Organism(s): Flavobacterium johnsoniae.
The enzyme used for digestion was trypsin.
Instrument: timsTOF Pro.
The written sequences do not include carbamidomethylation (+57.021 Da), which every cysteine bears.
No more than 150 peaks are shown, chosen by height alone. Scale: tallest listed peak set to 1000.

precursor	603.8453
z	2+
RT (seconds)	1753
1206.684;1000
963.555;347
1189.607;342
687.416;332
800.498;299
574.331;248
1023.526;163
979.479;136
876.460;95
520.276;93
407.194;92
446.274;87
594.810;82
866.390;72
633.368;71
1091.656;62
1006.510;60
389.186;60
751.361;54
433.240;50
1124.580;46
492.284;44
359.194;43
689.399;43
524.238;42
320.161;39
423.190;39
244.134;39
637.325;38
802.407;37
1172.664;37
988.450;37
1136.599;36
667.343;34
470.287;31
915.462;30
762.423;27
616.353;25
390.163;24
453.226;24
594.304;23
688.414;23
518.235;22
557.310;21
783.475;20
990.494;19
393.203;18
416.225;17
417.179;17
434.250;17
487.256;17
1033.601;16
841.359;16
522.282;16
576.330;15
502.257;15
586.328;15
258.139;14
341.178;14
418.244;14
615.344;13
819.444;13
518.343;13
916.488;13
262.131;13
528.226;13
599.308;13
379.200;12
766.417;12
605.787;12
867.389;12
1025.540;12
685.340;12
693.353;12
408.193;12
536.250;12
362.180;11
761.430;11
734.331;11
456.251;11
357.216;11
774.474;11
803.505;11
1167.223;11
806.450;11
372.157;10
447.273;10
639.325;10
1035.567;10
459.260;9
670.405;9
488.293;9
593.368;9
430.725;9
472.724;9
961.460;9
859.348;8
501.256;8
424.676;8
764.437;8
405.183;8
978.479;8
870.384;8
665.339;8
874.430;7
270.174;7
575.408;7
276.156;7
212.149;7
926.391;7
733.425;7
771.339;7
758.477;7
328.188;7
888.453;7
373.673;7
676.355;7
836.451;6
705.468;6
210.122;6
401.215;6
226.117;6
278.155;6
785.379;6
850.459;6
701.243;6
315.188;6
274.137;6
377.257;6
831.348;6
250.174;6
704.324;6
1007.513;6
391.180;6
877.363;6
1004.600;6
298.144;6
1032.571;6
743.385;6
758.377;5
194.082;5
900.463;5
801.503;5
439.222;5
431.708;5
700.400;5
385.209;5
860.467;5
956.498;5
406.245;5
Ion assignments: 226.12: b2-H2O; 244.13: b2; 379.20: a3; 389.19: b3-H2O; 390.16: b3-NH3; 401.22: b7-NH3 2+; 407.19: b3; 446.27: y4; 447.27: y4 isotope; 492.28: a4; 502.26: b4-H2O; 520.28: b4; 557.31: y5-NH3; 574.33: y5; 615.34: b5-H2O; 633.37: b5; 687.42: y6; 688.41: y6 isotope; 733.43: a6; 761.43: b6; 783.48: y7-NH3; 800.50: y7; 801.50: y7 isotope; 963.56: y8; 1032.57: b9; 1091.66: y9; 1206.68: p
Proposed peptides:
#1 DKYLLQGTLR	99%
Modified residues: none | Formula: C54H91N15O16 | Error: -0.6 ppm | Explained intensity: 53% | Bond coverage: 7 of 9 | Protein: SusC-like TonB-dependent receptor (Fjoh_3127, A5FF77) | Position in protein: 582-591 | Taxon: Flavobacterium johnsoniae | Neutral mass: 1205.676 Da | Residues whose order the peaks leave open: G7-L9
Likely also present: QVLDNLTM[Oxidation]EK/2 at m/z 603.81, with 276.16: y2; 423.19: y3; 524.24: y4; 637.33: y5; 866.39: y7; 979.48: y8